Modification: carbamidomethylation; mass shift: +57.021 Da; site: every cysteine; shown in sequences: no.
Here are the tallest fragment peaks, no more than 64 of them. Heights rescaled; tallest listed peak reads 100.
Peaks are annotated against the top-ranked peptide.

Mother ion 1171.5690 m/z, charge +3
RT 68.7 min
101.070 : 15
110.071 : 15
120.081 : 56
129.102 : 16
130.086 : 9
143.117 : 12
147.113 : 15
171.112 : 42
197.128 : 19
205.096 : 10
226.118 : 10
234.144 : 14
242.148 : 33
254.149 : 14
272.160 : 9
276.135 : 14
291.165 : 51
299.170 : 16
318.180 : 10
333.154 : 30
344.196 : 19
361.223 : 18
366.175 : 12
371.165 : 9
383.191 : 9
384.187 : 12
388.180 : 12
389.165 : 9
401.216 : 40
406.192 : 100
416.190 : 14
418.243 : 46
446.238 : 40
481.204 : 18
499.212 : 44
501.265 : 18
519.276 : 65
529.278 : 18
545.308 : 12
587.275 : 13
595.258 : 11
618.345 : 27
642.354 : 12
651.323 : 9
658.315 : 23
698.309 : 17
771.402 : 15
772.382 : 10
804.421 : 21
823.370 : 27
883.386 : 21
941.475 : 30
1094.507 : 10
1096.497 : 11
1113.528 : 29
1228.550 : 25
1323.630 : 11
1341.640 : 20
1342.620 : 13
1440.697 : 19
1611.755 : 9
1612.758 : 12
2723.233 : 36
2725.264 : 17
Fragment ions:
ion	m/z
y1 +K	147.113
y2 +S	234.144
y3 +G	291.165
y4 +N(+0.98)	406.192
y5 +L	519.276
y6 +V	618.345
y7 +W	804.421
y8 +H	941.475
y10 +GD	1113.528
y11 +D	1228.550
y12 +L	1341.640
y13 +V	1440.697
b2 +IG	171.112
b3 +A	242.148
b5 +FG	446.238
b32++	1611.755
y1-H2O	129.102
y1-NH3	130.086
y4-H2O	388.180
y4-NH3	389.165
y5-H2O	501.265
y10-NH3	1096.497
y12-H2O	1323.630
b7-H2O	642.354
b8-H2O	771.402
a2	143.117
a5	418.243
int FG	205.096
int PGA	226.118
int GLT-H2O	254.149
int GLT	272.160
int GAF	276.135
int FGL	318.180
int GAFG	333.154
int PGAGT	384.187
int PGAGTD	499.212
imm Q	101.070
imm H	110.071
imm F	120.081
Assignment: IGAFGLTEPGAGTDAQGQQTTAVLDGDHWVLN(+0.98)GSK
ID confidence: very likely, 90%
Formula: C152H234N42O54 | Error: -0.1 ppm | Share of listed intensity explained: 69% | From protein: Cyclohex-1-ene-1-carbonyl-CoA dehydrogenase (HMPREF9195_00088, A0AA87THK4) | Position in protein: 120-154 | Observed mass: 3511.685 Da | Residues the ladder does not order: I1-G2, F4-G5, L6-A22, G26-D27

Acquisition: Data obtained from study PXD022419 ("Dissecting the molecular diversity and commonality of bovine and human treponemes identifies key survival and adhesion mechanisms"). Recorded for this sample: material: cell pellet. For digestion, trypsin was used. MS/MS acquired on Q Exactive.